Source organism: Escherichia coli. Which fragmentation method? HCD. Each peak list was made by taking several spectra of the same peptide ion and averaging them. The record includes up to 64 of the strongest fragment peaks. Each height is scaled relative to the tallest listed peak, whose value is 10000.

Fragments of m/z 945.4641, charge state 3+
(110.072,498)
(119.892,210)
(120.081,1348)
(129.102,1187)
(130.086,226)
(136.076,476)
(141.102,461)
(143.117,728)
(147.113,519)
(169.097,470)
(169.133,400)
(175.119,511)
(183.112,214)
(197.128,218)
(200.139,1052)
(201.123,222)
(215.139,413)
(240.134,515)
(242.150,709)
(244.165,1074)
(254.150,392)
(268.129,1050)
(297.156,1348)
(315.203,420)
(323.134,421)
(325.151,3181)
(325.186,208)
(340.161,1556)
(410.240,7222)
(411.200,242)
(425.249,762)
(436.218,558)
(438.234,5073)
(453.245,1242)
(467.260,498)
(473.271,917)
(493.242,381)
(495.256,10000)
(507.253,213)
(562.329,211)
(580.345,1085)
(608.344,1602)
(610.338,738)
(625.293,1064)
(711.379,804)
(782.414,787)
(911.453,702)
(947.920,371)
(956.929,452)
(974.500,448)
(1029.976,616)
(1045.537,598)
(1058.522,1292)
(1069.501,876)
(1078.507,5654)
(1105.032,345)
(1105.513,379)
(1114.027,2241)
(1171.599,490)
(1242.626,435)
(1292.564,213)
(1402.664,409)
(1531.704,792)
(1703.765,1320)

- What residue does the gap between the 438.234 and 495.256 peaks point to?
  The gap comes to 57.022. The residue that fits is glycine (G), residue mass 57.021.

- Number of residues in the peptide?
  29 amino acid residues.

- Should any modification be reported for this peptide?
  Yes, it bears cyclisation to pyroglutamate on Q1 and carbamidomethylation on C17.

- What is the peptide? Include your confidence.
  * Q[Gln->pyro-Glu]VGGIGIAPGANIGDEC[Carbamidomethyl]ALFEATHGTAPK	high

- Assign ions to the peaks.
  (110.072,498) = immonium H
(119.892,210) = none
(120.081,1348) = immonium F
(129.102,1187) = y(1)-H2O
(130.086,226) = y(1)-NH3
(136.076,476) = none
(141.102,461) = AP-CO internal
(143.117,728) = none
(147.113,519) = y(1)
(169.097,470) = AP internal
(169.133,400) = none
(175.119,511) = none
(183.112,214) = a(2)
(197.128,218) = none
(200.139,1052) = none
(201.123,222) = none
(215.139,413) = none
(240.134,515) = a(3)
(242.150,709) = GIA internal
(244.165,1074) = y(2)
(254.150,392) = none
(268.129,1050) = b(3)
(297.156,1348) = y(6)-NH3^2+
(315.203,420) = y(3)
(323.134,421) = none
(325.151,3181) = b(4)
(325.186,208) = none
(340.161,1556) = PGAN internal
(410.240,7222) = a(5)
(411.200,242) = none
(425.249,762) = none
(436.218,558) = none
(438.234,5073) = b(5)
(453.245,1242) = PGANI internal
(467.260,498) = a(6)
(473.271,917) = y(5)
(493.242,381) = none
(495.256,10000) = b(6)
(507.253,213) = none
(562.329,211) = none
(580.345,1085) = a(7)
(608.344,1602) = b(7)
(610.338,738) = y(6)
(625.293,1064) = none
(711.379,804) = y(7)
(782.414,787) = y(8)
(911.453,702) = y(9)
(947.920,371) = none
(956.929,452) = none
(974.500,448) = none
(1029.976,616) = y(20)^2+
(1045.537,598) = none
(1058.522,1292) = y(10)
(1069.501,876) = y(21)-H2O^2+
(1078.507,5654) = y(21)^2+
(1105.032,345) = y(22)-H2O^2+
(1105.513,379) = y(22)-NH3^2+
(1114.027,2241) = y(22)^2+
(1171.599,490) = y(11)
(1242.626,435) = none
(1292.564,213) = none
(1402.664,409) = y(13)
(1531.704,792) = y(14)
(1703.765,1320) = y(16)

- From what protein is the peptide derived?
  Isocitrate dehydrogenase [NADP] (icd, P08200), residues 316 to 344.

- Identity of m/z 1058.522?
  Peak m/z 1058.522 -> y(10): the last 10 residues (FEATHGTAPK), charge 1+.

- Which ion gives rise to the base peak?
  The signal at m/z 495.256 is annotated b(6): the first 6 residues (QVGGIG), charge 1+.

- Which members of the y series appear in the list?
  y1, y2, y3, y5, y6, y7, y8, y9, y10, y11, y13, y14, y16, y20, y21 and y22.